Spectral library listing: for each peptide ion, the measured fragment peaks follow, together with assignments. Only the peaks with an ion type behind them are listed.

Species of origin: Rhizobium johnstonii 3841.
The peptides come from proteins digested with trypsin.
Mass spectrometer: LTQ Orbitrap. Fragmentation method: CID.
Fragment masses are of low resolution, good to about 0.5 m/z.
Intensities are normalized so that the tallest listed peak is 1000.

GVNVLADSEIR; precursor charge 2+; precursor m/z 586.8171
	175.16 36 (y1)
	271.14 65 (b3)
	288.18 116 (y2)
	342.20 107 (a4)
	370.27 258 (b4)
	417.38 88 (y3)
	455.44 82 (a5)
	466.26 186 (b5-NH3)
	483.30 412 (b5)
	504.48 137 (y4)
	508.89 120 (y9^2)
	537.29 99 (b6-NH3)
	554.38 283 (b6)
	578.05 432 (parent-H2O^2)
	601.46 29 (y5-H2O)
	619.45 467 (y5)
	669.35 96 (b7)
	690.56 1000 (y6)
	756.46 58 (b8)
	803.48 795 (y7)
	867.43 26 (b9-H2O)
	885.33 129 (b9)
	902.53 61 (y8)
	998.50 237 (b10)
	1016.51 48 (y9)
Posterior probability: 0.99

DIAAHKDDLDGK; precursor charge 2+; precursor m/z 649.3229
	204.17 67 (y2)
	300.17 61 (b3)
	414.43 38 (y4-H2O)
	432.38 154 (y4)
	464.43 72 (y8^2)
	499.96 135 (y9^2)
	508.38 59 (b5)
	535.33 335 (y10^2)
	547.40 156 (y5)
	548.30 68 (y5 iso1)
	591.99 374 (y11^2)
	640.35 1000 (parent-H2O^2)
	662.43 96 (y6)
	733.46 48 (b7-H2O)
	751.47 117 (b7)
	790.57 165 (y7)
	866.47 254 (b8)
	927.47 224 (y8)
	979.47 35 (b9)
	998.60 111 (y9)
	1069.54 43 (y10)
	1076.62 40 (b10-H2O)
	1094.47 410 (b10)
	1095.57 93 (b10 iso1)
Posterior probability: 0.99